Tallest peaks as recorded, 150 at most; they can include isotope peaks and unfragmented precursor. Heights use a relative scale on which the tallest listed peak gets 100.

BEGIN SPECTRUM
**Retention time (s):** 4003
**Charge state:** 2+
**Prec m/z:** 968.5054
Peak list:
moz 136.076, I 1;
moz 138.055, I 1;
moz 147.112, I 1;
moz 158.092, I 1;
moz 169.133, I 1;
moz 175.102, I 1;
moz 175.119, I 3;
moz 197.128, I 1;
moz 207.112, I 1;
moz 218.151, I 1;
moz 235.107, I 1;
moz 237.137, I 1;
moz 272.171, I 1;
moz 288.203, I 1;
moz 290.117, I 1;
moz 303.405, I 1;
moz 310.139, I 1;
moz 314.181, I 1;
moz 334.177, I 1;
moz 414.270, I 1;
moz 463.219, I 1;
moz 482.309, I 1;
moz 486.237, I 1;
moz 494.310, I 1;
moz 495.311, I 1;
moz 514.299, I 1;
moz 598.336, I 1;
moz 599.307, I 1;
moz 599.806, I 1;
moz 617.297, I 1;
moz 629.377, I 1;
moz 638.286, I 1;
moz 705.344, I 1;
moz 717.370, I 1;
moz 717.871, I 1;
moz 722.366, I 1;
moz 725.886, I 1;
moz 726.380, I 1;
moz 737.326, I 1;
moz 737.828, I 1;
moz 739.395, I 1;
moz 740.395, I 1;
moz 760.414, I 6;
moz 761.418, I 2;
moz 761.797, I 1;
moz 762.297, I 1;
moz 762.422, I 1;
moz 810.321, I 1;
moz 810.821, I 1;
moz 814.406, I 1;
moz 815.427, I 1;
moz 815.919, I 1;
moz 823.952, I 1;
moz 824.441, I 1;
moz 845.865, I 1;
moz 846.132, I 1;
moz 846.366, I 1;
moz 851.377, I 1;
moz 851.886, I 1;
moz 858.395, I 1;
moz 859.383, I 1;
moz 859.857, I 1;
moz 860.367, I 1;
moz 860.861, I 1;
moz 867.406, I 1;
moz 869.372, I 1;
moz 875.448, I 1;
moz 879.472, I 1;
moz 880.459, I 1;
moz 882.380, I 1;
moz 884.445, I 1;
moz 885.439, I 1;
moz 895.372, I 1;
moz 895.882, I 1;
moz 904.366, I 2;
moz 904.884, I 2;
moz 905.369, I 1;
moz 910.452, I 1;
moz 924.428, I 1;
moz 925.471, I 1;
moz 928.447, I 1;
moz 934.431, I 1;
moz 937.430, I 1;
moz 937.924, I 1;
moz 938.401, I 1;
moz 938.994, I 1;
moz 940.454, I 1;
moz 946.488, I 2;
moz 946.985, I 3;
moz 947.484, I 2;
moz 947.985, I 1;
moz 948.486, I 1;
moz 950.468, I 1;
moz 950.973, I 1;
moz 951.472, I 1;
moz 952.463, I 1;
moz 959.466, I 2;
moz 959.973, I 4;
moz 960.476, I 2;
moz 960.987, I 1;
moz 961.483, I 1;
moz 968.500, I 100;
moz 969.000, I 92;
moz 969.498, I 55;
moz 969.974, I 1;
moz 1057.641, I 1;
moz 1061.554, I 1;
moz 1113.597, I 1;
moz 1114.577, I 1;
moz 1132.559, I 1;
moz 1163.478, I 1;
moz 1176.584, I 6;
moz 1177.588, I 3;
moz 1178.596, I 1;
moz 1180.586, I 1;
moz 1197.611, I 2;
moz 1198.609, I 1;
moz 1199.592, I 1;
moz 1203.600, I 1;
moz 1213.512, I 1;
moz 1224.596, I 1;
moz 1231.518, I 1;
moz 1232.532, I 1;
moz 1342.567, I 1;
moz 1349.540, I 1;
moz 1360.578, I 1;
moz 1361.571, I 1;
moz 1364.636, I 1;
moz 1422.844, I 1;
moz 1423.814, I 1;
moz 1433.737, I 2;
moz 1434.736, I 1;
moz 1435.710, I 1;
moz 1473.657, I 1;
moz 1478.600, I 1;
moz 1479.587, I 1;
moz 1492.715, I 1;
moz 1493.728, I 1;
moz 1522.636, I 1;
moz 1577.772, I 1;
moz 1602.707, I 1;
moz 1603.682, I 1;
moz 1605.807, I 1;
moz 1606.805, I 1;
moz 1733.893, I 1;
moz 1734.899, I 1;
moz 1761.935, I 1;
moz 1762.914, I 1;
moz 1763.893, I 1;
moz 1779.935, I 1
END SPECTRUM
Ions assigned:
175.119,y1+
629.377,y6+
760.414,y7+
875.448,y8+
1197.611,y11+
599.307,y11++
725.886,y13++
823.952,y15++
290.117,b3+
486.237,b5+
739.395,b7+
1061.554,b10+
1176.584,b11+
1364.636,b13+
1492.715,b14+
1605.807,b15+
158.092,y1-NH3+
314.181,y3-NH3+
1180.586,y11-NH3+
1433.737,y13-NH3+
717.370,y13-NH3++
815.427,y15-NH3++
722.366,b7-NH3+
959.973,precursor-NH3++
968.500,precursor++
169.133,int PV-CO
197.128,int PV
599.806,y11++ isotope
717.871,y13-NH3++ isotope
740.395,b7+ isotope
761.418,y7+ isotope
762.422,y7+ 2nd isotope
960.476,precursor-NH3++ isotope
969.000,precursor++ isotope
969.498,precursor++ 2nd isotope
1177.588,b11+ isotope
1178.596,b11+ 2nd isotope
1198.609,y11+ isotope
1434.736,y13-NH3+ isotope
1493.728,b14+ isotope
1606.805,b15+ isotope
First choice: MGTPVPRPPQDMGQIGVR
Estimated confidence: almost certain, 99%
Modified residues: none | Formula: C82H138N26O24S2 | Precursor error: +7.4 ppm | Backbone bonds with an ion: 10 of 17 | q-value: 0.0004 | Protein match: Splicing factor 3B subunit 2 (SF3B2, Q13435) | Location: 199-216 | Protein's organism: Homo sapiens

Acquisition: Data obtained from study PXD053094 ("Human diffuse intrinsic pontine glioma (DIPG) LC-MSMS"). The sample analysed here came from Homo sapiens. Recorded for this sample: material: anti-Flag immunoprecipitate from whole-cell lysate; extract: Flag affinity pull-down, SDS-PAGE gel bands. Protein digestion was performed with trypsin. Acquisition: HCD on Q Exactive HF.